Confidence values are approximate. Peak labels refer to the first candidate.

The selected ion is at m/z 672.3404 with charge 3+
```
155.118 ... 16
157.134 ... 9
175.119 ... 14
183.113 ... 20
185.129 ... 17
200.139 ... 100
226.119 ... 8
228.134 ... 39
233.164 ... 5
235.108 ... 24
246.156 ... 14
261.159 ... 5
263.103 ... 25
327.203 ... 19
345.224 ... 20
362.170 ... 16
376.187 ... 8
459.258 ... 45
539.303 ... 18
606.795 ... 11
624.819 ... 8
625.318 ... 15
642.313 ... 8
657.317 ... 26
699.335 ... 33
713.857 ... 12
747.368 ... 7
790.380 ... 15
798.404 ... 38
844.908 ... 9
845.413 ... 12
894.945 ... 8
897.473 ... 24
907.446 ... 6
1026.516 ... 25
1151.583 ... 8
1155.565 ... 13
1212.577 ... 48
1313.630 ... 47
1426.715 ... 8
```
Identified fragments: 175.119 [y_1], 200.139 [a_2], 228.134 [b_2], 233.164 [internal-FL-CO], 235.108 [internal-DF-CO], 246.156 [y_2], 261.159 [internal-FL], 263.103 [internal-DF], 327.203 [b_3], 345.224 [y_3], 362.170 [internal-VDF], 376.187 [internal-DFL], 539.303 [y_4], 606.795 [y_10(2+)], 657.317 [y_11(2+)], 699.335 [y_5], 713.857 [y_12(2+)], 798.404 [y_6], 844.908 [y_14(2+)], 845.413 [y_14(2+) iso1], 897.473 [y_7], 1026.516 [y_8], 1155.565 [y_9], 1212.577 [y_10], 1313.630 [y_11], 1426.715 [y_12]
Interpretation: NLVDFLTGEEVVC[Carbamidomethyl]H[Carbamidomethyl]VAR
Chance of being right: 90%
Modified residues: carbamidomethylation on C13 and carbamidomethylation on H14
Molecular formula: C87H139N25O28S
Calculated monoisotopic mass: 2013.9942 Da
Precursor mass error: +2.6 ppm
Intensity explained: 76%
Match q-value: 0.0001
Protein match: Large ribosomal subunit protein mL44 (MRPL44, Q9H9J2)
Neutral mass: 2013.999 Da

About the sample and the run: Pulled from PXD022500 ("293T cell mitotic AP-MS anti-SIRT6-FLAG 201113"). Material from Homo sapiens was analysed. Recorded for this sample: strain: HEK293T; material: cells; treatment: paclitaxel (mitotic arrest); time: mitosis; medium: DMEM with 10% fetal bovine serum; extract: anti-FLAG immunoprecipitation, in-gel digest. Digest: trypsin. Note that the data were acquired on Q Exactive HF with HCD fragmentation.